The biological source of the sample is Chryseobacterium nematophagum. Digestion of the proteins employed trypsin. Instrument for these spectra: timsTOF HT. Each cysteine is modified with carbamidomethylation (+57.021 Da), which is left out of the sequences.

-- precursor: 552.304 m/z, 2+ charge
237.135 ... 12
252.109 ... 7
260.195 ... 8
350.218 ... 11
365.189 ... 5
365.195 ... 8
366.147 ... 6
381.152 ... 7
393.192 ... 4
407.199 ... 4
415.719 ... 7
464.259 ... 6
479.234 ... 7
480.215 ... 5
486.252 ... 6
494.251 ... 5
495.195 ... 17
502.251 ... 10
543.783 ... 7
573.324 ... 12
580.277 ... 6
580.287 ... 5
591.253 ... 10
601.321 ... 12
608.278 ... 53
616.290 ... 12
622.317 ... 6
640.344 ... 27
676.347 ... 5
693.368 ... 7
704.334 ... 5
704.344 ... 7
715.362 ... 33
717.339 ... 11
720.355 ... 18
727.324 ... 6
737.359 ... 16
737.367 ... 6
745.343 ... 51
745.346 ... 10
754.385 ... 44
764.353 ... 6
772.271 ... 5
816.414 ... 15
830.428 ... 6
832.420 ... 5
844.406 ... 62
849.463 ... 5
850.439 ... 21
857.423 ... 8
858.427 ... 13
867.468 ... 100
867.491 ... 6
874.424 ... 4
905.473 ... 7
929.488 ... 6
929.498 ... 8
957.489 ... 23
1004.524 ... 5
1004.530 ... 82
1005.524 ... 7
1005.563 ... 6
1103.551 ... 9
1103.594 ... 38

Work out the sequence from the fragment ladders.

In neutral form, the 2+ precursor at m/z 552.304 has a mass of 1102.593 Da.

Starting from water plus a proton (19.018), the y series reads from the C-terminus:
y2 260.195: +241.177 = a gap consistent with K + L/I
y 640.344: +380.149 = an unread stretch
y 754.385: +114.041 = N
y 867.468: +113.083 = L/I
y 1004.524: +137.056 = H
Gap between the last y ion and the whole peptide (MH+): 99.08 = V

The b series is read from the N-terminus and starts from a proton (1.007):
b2 237.135: +236.128 = a gap consistent with H + V
b3 350.218: +113.083 = L/I
b4 464.259: +114.041 = N
b5 601.321: +137.062 = H
b6 715.362: +114.041 = N
b7 844.406: +129.044 = E
b8 957.489: +113.083 = L/I
How far from the last b ion to MH+ minus water? 128.10 = K

The matched peptide reads VHLNHNEIK and has a calculated mass of 1102.588 Da. The mass differences alone cannot distinguish L from I.

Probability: 99%
Assigned peaks: b2 at 237.14 | int NH at 252.11 | y2 at 260.20 | b3 at 350.22 | int HLN at 365.20 | int HNE at 381.15 | b4 at 464.26 | int LNHN at 479.23 | y4-NH3 at 486.25 | y8-NH3++ at 494.25 | int NHNE at 495.20 | int HLNH at 502.25 | parent-NH3++ at 543.78 | a5 at 573.32 | b5 at 601.32 | y5 at 640.34 | b6 at 715.36 | y6-NH3 at 737.36 | y6 at 754.39 | a7 at 816.41 | b7 at 844.41 | y7-H2O at 849.46 | y7-NH3 at 850.44 | y7 at 867.47 | a8 at 929.50 | b8 at 957.49 | y8 at 1004.52 | parent at 1103.59